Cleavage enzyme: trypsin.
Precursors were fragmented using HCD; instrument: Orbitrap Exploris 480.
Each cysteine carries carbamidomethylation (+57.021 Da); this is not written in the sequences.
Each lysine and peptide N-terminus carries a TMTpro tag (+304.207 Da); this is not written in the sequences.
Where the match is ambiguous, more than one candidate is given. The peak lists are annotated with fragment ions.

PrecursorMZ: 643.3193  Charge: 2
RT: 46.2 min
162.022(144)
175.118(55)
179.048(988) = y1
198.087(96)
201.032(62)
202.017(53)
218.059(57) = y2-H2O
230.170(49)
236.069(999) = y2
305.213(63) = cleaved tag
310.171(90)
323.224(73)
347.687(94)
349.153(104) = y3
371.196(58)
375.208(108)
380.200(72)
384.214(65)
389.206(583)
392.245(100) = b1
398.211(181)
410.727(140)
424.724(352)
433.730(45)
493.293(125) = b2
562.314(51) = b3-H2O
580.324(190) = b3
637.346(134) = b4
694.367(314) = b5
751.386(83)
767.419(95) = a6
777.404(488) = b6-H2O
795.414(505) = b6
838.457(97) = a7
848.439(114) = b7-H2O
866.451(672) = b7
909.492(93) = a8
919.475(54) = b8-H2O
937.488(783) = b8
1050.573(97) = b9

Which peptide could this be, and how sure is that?
STSGGTAALGC
P(correct): 99%

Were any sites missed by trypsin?
Count: 0.

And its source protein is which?
Immunoglobulin gamma-1 heavy chain (P0DOX5), residues 136 to 146 (shared; other genes: 2).